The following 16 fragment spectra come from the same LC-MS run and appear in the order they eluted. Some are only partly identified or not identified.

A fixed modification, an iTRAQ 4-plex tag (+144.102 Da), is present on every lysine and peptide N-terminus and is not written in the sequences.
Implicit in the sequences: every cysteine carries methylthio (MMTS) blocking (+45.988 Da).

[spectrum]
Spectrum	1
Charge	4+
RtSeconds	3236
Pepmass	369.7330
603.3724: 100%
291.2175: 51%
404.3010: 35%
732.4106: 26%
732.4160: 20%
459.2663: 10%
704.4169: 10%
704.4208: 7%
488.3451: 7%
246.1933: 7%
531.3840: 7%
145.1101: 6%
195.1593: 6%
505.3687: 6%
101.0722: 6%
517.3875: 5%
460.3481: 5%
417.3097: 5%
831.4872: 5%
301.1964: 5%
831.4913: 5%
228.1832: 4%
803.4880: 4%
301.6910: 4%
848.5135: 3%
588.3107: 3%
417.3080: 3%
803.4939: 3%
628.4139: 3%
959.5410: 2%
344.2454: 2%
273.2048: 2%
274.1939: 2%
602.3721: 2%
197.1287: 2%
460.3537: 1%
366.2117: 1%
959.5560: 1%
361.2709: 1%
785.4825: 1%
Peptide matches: {"KADEVQILK": 0.99}
Mods: only the fixed ones
What each peak is: 291.22 y1, 404.30 y2, 517.39 y3, 417.31 b1, 488.35 b2, 603.37 b3, 732.41 b4, 831.49 b5, 959.54 b6, 273.20 y1-18, 628.41 y4-17, 460.35 a2, 704.42 a4, 803.49 a5, 101.07 immonium Q, 145.11 whole tag

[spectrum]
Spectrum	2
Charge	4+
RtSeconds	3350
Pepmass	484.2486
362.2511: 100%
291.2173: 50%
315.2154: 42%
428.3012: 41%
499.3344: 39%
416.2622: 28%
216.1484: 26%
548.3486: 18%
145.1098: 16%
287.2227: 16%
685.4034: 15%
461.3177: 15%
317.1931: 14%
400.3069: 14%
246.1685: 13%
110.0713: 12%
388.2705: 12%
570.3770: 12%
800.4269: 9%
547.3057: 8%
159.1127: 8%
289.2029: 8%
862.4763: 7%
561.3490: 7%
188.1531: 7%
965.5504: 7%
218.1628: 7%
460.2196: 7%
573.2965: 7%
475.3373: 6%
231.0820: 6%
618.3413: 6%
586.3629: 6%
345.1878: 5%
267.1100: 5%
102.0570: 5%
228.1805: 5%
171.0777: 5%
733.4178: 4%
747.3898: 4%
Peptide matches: {"TAVMAETSHEEELAK": 0.99}
Mods: only the fixed ones
What each peak is: 291.22 y1, 362.25 y2, 475.34 y3, 733.42 y5, 862.48 y6, 317.19 b2, 416.26 b3, 547.31 b4, 618.34 b5, 747.39 b6, 586.36 y4-18, 218.16 a1, 289.20 a2, 388.27 a3, 267.11 int(HE), 110.07 immonium H, 145.11 whole tag

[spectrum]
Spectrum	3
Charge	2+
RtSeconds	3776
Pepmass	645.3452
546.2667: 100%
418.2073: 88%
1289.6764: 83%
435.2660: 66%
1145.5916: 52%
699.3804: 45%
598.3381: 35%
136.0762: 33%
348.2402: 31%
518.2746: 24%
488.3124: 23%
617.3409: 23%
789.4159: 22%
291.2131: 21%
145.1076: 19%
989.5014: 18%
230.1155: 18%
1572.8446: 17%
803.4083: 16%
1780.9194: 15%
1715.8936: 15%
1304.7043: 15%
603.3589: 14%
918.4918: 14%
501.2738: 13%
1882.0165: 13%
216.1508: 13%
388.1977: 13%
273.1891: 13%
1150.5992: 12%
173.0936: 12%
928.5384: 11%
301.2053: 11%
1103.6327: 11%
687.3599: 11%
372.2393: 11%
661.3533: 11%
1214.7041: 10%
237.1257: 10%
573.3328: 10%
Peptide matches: {"GVAEADDLSIR": 0.90}
Mods: only the fixed ones
What each peak is: 488.31 y4, 603.36 y5, 789.42 y7, 989.50 y9, 301.21 b2, 372.24 b3, 501.27 b4, 687.36 b6

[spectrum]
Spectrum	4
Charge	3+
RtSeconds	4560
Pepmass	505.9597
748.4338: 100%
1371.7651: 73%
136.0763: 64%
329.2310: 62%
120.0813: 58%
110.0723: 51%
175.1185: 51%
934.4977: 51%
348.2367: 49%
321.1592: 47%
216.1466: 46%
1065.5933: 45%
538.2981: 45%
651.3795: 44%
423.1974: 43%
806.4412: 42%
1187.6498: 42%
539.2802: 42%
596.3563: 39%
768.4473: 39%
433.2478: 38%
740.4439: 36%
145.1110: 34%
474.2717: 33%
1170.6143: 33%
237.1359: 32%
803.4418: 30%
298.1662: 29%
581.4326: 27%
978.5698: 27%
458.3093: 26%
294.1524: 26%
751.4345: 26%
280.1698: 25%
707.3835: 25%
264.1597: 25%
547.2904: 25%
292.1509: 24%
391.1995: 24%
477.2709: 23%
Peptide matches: {"AIPRGEPLSLYR": 0.99}
Mods: only the fixed ones
What each peak is: 175.12 y1, 538.30 y4, 651.38 y5, 748.43 y6, 934.50 y8, 1187.65 y10, 216.15 b1, 329.23 b2, 768.45 b6, 321.16 y2-17, 1170.61 y10-17, 477.27 int(LSLY), 136.08 immonium Y

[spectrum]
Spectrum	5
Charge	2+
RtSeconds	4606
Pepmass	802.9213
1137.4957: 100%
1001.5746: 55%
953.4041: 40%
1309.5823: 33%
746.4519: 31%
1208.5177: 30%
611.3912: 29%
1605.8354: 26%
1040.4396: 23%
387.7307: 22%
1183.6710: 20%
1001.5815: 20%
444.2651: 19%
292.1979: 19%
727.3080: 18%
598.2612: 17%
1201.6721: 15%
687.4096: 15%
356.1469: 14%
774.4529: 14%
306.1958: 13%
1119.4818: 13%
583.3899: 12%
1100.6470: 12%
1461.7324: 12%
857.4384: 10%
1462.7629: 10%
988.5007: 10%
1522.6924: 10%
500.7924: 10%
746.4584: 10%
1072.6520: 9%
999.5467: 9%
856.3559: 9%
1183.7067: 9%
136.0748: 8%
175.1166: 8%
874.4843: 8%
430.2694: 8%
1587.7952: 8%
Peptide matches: {"SATNVDADVLAAASR": 0.60}
What each peak is: 175.12 y1, 687.41 y7, 988.50 y10

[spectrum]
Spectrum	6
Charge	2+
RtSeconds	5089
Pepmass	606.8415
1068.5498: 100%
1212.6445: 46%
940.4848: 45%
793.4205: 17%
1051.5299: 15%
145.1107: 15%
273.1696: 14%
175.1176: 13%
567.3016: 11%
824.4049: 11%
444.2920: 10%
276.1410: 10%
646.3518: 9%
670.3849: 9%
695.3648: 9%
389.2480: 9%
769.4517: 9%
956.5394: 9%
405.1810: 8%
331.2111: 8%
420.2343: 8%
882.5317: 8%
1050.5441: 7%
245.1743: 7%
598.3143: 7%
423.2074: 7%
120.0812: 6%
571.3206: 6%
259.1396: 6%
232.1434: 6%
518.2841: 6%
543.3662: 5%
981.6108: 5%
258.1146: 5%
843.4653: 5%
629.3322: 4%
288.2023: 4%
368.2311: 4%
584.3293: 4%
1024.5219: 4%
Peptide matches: {"QFFQELTR": 0.90}
Mods: only the fixed ones
What each peak is: 175.12 y1, 389.25 y3, 518.28 y4, 646.35 y5, 793.42 y6, 940.48 y7, 273.17 b1, 420.23 b2, 567.30 b3, 695.36 b4, 824.40 b5, 259.14 y2-17, 629.33 y5-17, 245.17 a1, 598.31 parent-17^2, 1212.64 parent, 120.08 immonium F

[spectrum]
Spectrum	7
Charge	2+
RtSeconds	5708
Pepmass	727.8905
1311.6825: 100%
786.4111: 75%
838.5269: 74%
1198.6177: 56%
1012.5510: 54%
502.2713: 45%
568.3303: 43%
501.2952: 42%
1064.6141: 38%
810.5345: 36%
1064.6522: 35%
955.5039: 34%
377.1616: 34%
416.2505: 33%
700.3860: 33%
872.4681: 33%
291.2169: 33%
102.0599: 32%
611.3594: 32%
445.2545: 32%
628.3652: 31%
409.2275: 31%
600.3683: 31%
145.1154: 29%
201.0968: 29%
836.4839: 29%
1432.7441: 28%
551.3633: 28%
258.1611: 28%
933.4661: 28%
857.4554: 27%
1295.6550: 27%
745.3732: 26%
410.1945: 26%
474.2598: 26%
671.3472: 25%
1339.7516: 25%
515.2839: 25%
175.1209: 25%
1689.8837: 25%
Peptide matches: {"LGEGVEGFLPHR": 0.90}
Mods: only the fixed ones
What each peak is: 175.12 y1, 409.23 y3, 786.41 b7, 933.47 b8

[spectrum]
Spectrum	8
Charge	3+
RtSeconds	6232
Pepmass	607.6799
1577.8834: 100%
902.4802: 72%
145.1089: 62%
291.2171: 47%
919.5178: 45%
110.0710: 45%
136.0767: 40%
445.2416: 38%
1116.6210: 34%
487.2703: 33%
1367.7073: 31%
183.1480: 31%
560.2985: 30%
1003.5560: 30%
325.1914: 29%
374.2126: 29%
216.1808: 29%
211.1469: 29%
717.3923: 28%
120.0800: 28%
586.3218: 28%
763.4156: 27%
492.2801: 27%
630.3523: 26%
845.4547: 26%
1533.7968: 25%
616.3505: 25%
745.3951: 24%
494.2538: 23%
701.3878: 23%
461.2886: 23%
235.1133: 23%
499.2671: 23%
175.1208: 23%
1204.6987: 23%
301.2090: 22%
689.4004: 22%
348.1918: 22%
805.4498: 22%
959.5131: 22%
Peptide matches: {"VPIYALTPQVYTRR": 0.90}
Mods: only the fixed ones
What each peak is: 175.12 y1, 919.52 y7, 1204.70 y10, 1577.88 y13, 902.48 y7-17, 1116.62 y9-17, 216.18 a1, 348.19 int(IYA), 445.24 int(PIYA), 745.40 int(PQVYTR), 136.08 immonium Y, 145.11 whole tag

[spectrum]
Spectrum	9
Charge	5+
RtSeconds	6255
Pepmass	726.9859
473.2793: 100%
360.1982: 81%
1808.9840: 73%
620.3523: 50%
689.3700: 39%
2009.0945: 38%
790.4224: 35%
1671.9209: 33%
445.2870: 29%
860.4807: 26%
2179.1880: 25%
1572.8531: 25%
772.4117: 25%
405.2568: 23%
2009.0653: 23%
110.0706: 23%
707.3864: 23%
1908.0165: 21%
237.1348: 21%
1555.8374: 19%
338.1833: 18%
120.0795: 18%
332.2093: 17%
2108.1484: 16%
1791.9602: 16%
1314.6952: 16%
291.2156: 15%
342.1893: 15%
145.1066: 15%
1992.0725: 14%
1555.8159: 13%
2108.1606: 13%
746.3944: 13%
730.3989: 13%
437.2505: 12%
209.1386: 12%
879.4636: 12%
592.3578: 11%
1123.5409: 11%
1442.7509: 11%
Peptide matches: {"SQIFSTAEDNQSAVTVHVLQGERELARDNK": 0.99}
Mods: only the fixed ones
What each peak is: 291.22 y1, 405.26 y2, 730.40 y11^2, 1572.85 y12, 1671.92 y13, 1808.98 y14, 1908.02 y15, 2009.09 y16, 2108.16 y17, 2179.19 y18, 360.20 b2, 473.28 b3, 620.35 b4, 707.39 b5, 879.46 b7, 1123.54 b9, 1442.75 b25^2, 1314.70 y10-17, 1555.84 y12-17, 1791.96 y14-17, 1992.07 y16-17, 342.19 b2-18, 689.37 b5-18, 790.42 b6-18, 332.21 a2, 445.29 a3, 592.36 a4, 209.14 int(VH-28), 237.13 int(VH), 338.18 int(TVH), 437.25 int(VTVH), 110.07 immonium H, 120.08 immonium F

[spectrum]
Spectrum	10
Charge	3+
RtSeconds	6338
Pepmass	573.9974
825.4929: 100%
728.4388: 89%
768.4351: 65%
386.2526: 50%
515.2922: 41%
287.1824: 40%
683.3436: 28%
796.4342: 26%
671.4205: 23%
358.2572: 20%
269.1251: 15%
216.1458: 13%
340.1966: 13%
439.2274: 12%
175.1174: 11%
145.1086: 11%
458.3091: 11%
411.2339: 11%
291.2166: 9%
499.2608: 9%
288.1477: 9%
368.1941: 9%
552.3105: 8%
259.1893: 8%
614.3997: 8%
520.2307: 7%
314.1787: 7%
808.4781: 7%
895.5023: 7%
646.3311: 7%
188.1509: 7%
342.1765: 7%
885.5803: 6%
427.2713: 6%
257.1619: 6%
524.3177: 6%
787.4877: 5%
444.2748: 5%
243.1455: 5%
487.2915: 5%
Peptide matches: {"AAQHVRAYHNPRR": 0.90}
Mods: only the fixed ones
What each peak is: 175.12 y1, 340.20 y5^2, 216.15 b1, 287.18 b2, 552.31 b4, 188.15 a1, 259.19 a2, 145.11 whole tag

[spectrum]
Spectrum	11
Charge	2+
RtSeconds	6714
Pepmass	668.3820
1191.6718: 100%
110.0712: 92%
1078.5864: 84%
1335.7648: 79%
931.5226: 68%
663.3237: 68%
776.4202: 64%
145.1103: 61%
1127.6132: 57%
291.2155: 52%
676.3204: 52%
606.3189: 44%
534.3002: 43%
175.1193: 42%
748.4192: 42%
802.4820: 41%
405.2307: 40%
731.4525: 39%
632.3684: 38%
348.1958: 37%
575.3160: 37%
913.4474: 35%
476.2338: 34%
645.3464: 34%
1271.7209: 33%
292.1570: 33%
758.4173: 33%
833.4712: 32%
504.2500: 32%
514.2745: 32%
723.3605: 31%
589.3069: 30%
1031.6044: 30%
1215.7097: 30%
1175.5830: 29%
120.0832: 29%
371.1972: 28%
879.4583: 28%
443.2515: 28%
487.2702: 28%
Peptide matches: {"LFEAVGLTVSR": 0.99}
Mods: only the fixed ones
What each peak is: 175.12 y1, 632.37 y6, 731.45 y7, 802.48 y8, 931.52 y9, 1078.59 y10, 534.30 b3, 120.08 immonium F, 145.11 whole tag

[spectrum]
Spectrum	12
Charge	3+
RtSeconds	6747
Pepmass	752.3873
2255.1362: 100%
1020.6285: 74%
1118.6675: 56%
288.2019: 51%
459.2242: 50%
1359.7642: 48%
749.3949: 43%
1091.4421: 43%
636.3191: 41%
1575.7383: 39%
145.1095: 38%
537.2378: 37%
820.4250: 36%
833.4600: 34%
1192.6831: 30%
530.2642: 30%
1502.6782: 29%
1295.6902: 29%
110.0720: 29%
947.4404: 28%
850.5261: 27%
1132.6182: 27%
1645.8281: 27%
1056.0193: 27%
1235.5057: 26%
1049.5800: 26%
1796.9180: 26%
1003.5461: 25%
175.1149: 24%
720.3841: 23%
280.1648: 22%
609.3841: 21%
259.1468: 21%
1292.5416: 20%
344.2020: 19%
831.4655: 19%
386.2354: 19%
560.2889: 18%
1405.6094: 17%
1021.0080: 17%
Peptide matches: {"AGADACERVGDGLVAAHIIAR": 0.90}
Mods: only the fixed ones
What each peak is: 609.38 y5, 850.53 y8, 1020.63 y10, 1192.68 y12, 1796.92 y17, 344.20 b3, 459.22 b4, 530.26 b5, 1235.51 b11, 1292.54 b12, 1405.61 b13, 1575.74 b15, 2255.14 parent, 110.07 immonium H, 145.11 whole tag

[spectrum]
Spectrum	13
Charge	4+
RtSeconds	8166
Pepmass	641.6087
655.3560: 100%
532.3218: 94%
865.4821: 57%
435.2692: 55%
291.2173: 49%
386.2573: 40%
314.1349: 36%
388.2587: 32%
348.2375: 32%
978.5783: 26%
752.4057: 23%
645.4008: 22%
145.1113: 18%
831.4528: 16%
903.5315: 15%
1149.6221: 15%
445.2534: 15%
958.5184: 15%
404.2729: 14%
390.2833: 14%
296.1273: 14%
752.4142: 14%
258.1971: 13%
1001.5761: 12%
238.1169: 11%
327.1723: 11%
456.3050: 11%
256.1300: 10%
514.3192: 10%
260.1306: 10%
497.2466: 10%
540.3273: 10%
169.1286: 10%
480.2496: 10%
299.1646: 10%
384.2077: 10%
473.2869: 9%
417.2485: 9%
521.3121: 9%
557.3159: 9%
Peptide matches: {"LQPGDPLILMGPTGAPTDIPSGK": 0.99}
Mods: only the fixed ones
What each peak is: 291.22 y1, 348.24 y2, 435.27 y3, 532.32 y4, 645.40 y5, 258.20 b1, 386.26 b2, 540.33 b4, 655.36 b5, 752.41 b6, 865.48 b7, 978.58 b8, 514.32 y4-18, 238.12 int(GPT-18), 256.13 int(GPT), 296.13 int(PTD-18), 314.13 int(PTD), 480.25 int(PGDPL), 145.11 whole tag

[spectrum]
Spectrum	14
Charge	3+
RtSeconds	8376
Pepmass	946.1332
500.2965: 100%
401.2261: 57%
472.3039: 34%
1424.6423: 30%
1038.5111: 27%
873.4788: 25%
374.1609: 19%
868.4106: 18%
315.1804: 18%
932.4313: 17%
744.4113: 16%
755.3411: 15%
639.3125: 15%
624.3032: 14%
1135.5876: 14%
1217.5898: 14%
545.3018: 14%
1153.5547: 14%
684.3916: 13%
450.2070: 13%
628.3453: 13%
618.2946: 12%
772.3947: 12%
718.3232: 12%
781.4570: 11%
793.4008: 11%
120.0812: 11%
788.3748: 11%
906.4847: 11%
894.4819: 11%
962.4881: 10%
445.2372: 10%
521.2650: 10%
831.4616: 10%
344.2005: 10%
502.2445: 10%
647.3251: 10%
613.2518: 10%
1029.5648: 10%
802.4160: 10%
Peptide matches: {"AAGGVPFEFNTIGVDDGIIMGHDGM[Oxidation]R": 0.35, "AAGGVPFEFNTIGVDDGIIM[Oxidation]GHDGMR": 0.25}
What each peak is (first sequence): 344.20 b3, 401.23 b4, 500.30 b5, 744.41 b7, 315.18 y3-64, 613.25 y5-18, 868.41 y8-64, 1038.51 y10-64, 1217.59 b11-18, 120.08 immonium F

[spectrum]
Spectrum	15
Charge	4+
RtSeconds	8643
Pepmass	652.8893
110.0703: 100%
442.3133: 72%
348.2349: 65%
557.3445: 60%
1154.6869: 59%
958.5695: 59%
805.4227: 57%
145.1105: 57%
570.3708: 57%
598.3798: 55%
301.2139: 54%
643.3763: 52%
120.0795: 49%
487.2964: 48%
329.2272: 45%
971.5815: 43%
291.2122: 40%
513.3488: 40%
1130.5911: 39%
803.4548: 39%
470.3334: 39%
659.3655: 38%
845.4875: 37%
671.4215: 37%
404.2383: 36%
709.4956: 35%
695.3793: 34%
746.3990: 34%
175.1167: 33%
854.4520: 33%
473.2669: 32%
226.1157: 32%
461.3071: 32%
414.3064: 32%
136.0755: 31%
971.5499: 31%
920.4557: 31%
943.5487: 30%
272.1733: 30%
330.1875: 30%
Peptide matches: {"ALLAGTIPPVKEPIDFSIGEPR": 0.90}
Mods: only the fixed ones
What each peak is: 175.12 y1, 272.17 y2, 805.42 y7, 920.46 y8, 1130.59 y10, 329.23 b2, 442.31 b3, 513.35 b4, 570.37 b5, 671.42 b6, 120.08 immonium F, 145.11 whole tag

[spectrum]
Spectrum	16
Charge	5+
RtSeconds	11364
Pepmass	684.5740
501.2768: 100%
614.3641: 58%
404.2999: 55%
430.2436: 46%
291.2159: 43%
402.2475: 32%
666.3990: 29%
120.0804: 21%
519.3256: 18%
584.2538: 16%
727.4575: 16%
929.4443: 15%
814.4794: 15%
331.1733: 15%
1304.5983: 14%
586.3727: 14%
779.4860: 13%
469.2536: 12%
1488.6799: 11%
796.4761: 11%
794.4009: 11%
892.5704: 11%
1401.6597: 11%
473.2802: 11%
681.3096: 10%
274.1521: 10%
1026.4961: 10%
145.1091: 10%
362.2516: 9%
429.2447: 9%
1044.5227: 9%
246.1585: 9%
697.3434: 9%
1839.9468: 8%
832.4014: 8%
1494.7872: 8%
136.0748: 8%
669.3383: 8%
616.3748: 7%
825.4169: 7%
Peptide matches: {"EGVALISPPPHHDIYSIEDLAQLIFDLK": 0.99}
Mods: only the fixed ones
What each peak is: 291.22 y1, 404.30 y2, 519.33 y3, 666.40 y4, 779.49 y5, 892.57 y6, 274.15 b1, 331.17 b2, 430.24 b3, 501.28 b4, 614.36 b5, 727.46 b6, 814.48 b7, 1494.79 b13, 796.48 b7-18, 1839.95 b16-18, 246.16 a1, 402.25 a3, 586.37 a5, 681.31 int(PPPHHD), 697.34 int(PPHHDI), 120.08 immonium F, 136.07 immonium Y, 145.11 whole tag

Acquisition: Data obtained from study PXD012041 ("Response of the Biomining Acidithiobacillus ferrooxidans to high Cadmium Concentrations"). The sample material stems from Acidithiobacillus ferrooxidans ATCC 53993. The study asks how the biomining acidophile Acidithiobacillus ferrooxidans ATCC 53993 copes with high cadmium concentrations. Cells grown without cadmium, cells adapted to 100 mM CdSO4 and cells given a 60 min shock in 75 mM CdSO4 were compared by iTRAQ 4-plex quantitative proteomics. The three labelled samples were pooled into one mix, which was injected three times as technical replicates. Experimental condition: strain: ATCC 53993; material: cells; itraq mix: control (114), adapted to 100 mM CdSO4 (115), 60 min shock in 75 mM CdSO4 (116). The proteins underwent trypsin digestion. What were the spectra measured on? TripleTOF 5600.